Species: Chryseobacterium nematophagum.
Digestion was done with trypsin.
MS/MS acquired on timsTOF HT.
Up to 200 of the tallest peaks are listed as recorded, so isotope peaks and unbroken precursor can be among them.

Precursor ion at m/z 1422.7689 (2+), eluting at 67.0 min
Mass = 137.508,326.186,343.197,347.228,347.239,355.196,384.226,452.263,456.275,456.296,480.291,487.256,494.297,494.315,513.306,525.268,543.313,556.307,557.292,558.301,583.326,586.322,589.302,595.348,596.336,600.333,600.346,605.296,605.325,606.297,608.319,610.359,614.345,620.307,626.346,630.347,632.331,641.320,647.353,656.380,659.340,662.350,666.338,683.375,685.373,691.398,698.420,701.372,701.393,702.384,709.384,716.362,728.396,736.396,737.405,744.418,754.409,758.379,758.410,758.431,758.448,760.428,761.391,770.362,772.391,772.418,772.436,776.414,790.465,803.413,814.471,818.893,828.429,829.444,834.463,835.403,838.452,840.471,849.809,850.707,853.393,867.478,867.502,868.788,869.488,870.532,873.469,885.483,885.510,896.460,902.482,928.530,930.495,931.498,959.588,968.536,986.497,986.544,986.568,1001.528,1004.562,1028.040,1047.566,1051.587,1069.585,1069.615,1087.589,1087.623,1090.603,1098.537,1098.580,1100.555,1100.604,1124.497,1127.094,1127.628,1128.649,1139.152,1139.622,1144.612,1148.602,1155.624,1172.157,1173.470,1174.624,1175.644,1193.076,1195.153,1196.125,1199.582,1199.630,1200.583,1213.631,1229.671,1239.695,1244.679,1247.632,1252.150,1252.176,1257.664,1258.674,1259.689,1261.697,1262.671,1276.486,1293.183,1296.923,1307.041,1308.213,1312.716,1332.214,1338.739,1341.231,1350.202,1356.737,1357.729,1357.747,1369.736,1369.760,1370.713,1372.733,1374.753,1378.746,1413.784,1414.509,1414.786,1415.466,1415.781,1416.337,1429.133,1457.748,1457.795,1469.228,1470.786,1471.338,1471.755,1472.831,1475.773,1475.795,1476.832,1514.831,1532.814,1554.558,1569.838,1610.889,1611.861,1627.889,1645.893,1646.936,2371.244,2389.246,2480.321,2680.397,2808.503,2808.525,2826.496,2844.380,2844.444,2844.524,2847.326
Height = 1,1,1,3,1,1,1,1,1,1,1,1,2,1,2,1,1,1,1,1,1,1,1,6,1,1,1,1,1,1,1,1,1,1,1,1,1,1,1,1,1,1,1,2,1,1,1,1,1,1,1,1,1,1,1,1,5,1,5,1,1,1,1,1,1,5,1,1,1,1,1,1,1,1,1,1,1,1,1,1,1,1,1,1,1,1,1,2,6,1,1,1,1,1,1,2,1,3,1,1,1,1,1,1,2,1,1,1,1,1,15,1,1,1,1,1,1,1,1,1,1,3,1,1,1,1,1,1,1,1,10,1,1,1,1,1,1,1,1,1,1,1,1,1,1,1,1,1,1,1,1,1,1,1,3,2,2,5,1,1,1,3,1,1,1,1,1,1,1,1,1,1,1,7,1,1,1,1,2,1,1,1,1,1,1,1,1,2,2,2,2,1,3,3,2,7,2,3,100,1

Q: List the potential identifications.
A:
#1 GATLIGSTALTTSTVTGLTPATAYTFTVK 99%

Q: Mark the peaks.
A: 343.197 b4, 347.228 y3, 456.275 b5, 494.297 y4, 513.306 b6, 595.348 y5, 600.333 b7, 605.296 internal PATAYT, 683.375 b8-H2O, 701.372 b8, 754.409 b9-H2O, 758.410 y6, 772.418 b9, 776.414 y15-H2O++, 829.444 y7, 867.502 b10-H2O, 885.510 b10, 930.495 y8, 931.498 y8 isotope, 968.536 b11-H2O, 986.544 b11, 1001.528 y9, 1028.040 y20-H2O++, 1069.585 b12-H2O, 1087.589 b12, 1098.580 y10, 1174.624 b13, 1199.630 y11, 1257.664 b14-H2O, 1258.674 b14-H2O isotope, 1308.213 y26++, 1312.716 y12, 1356.737 b15-H2O, 1357.729 b15-H2O isotope, 1357.747 b15-H2O isotope, 1369.736 y13, 1374.753 b15, 1457.795 b16-H2O, 1470.786 y14, 1475.795 b16, 1532.814 b17, 1569.838 y15, 1627.889 b18-H2O, 1645.893 b18, 2371.244 y24-H2O, 2389.246 y24, 2480.321 b26-H2O, 2680.397 b28-H2O, 2844.524 prec

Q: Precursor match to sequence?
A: With a calculated m/z of 1422.7657, the error comes to +2.3 ppm.

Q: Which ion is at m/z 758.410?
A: Ion y6 is the peak at m/z 758.410: the last 6 residues (YTFTVK), charge 1+.